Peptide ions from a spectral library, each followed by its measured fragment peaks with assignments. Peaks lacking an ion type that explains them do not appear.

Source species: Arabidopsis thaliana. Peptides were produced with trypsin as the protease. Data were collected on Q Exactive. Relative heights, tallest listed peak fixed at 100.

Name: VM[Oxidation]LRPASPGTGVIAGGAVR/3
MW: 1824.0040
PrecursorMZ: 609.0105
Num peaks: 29
459.272 57 y5
463.251 5 b9++
504.768 10 b10-H2O++
513.776 8 b10++
519.286 9 y12-NH3++
530.305 90 y6
533.281 35 b11-H2O++
542.291 26 b11++
582.813 6 b12-H2O++
591.819 11 b12++
643.391 100 y7
684.392 7 b6
707.428 8 b7-CH4SO
753.410 13 b7-H2O
771.425 44 b7
789.961 8 y17++
799.485 29 y9
900.535 4 y10
925.497 12 b9
957.553 8 y11
1019.569 14 b11-CH4SO
1026.547 11 b10
1055.579 5 a11
1065.564 4 b11-H2O
1083.567 70 b11
1118.637 13 b12-CH4SO
1154.640 22 a12
1164.623 6 b12-H2O
1182.635 47 b12
Match confidence: 0.99

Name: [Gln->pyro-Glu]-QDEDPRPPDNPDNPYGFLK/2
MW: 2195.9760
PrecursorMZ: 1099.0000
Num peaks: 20
464.283 4 y4
563.297 5 internal PRPPD
677.341 3 internal PRPPDN
737.362 3 y13++
838.449 7 y7
854.921 5 y15-H2O++
863.938 100 y15++
985.959 2 y17++
1033.423 6 b9
1050.533 3 y9
1090.005 3 prec-H2O++
1147.470 6 b10
1164.575 8 y10
1359.552 16 b12
1705.718 2 a15
1733.708 3 b15
1790.742 9 b16
1909.803 5 a17
1937.801 10 b17
2050.896 4 b18
Match confidence: 0.99

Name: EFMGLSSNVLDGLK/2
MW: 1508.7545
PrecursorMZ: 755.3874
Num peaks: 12
317.223 12 y3
390.145 18 b3-H2O
545.333 14 y5
644.402 6 y6
647.293 2 b6-H2O
758.448 8 y7
845.477 27 y8
914.495 6 y9-H2O
932.508 100 y9
1045.593 23 y10
1102.614 85 y11
1233.657 41 y12
Match confidence: 0.99

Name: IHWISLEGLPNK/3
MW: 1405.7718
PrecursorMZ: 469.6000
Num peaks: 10
358.209 100 y3
437.229 53 b3
471.288 8 y4
528.318 42 y5
550.318 15 b4
619.341 49 b5-H2O
637.352 32 b5
639.348 23 y6-H2O
657.362 33 y6
732.428 13 b6-H2O
Match confidence: 0.99